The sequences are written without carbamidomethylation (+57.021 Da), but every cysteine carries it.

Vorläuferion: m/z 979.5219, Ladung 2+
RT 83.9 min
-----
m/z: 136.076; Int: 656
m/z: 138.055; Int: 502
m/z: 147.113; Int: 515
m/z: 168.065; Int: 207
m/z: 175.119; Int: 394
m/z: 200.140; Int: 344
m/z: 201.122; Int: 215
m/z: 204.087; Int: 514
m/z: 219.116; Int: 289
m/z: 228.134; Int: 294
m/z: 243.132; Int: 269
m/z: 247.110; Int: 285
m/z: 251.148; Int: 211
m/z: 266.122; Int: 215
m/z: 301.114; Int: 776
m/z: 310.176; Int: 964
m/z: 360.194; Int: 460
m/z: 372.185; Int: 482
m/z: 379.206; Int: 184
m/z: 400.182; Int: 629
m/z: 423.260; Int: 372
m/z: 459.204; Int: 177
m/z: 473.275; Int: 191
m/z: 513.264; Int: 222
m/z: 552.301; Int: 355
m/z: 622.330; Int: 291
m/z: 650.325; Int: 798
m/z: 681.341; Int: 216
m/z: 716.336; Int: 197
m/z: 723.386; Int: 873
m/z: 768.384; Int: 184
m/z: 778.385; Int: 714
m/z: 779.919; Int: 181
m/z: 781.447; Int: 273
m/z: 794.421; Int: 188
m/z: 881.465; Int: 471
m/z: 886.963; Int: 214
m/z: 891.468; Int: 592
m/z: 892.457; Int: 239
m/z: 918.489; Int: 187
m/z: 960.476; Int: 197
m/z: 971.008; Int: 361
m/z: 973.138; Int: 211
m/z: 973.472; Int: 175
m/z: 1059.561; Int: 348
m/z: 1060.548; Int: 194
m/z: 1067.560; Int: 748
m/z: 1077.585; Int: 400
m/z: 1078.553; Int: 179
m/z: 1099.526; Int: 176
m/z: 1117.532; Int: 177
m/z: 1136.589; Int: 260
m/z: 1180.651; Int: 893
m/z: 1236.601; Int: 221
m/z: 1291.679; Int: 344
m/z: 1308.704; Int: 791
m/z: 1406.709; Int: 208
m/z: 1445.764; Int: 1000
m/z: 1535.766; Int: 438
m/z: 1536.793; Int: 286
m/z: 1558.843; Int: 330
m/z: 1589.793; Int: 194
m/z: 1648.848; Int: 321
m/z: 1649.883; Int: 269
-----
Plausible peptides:
* GQDVIHQLSVSLEELYK (0.90)
PTMs: none; Monoisotopic mass: 1957.0157 Da; Mass error: +6.9 ppm; Backbone bonds with an ion: 14 of 16; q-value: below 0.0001; Protein: Uncharacterized protein (A0A7M7T8T3); Taxon: Nasonia vitripennis
Annotation: immonium Y = 136.08; y1 = 147.11; int(LS) = 201.12; int(LE) = 243.13; int(IH) = 251.15; int(HQ) = 266.12; b3 = 301.11; y2 = 310.18; a4 = 372.19; int(IHQ) = 379.21; b4 = 400.18; y3 = 423.26; b5 = 513.26; y4 = 552.30; a6 = 622.33; b6 = 650.33; y5 = 681.34; y12^2 = 723.39; b14^2 = 768.38; b7 = 778.39; y13^2 = 779.92; y6 = 794.42; y7 = 881.47; y15^2 = 886.96; b8 = 891.47; b9-18 = 960.48; prec-17^2 = 971.01; b10-18 = 1059.56; b10-17 = 1060.55; y9 = 1067.56; y10 = 1180.65; y11-17 = 1291.68; y11 = 1308.70; b13 = 1406.71; y12 = 1445.76; b14 = 1535.77; y13 = 1558.84; b15 = 1648.85

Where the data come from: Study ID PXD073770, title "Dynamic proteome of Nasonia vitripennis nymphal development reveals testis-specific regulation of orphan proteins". The sample derives from Nasonia vitripennis. The proteins were cleaved with trypsin. Recorded on Q Exactive HF.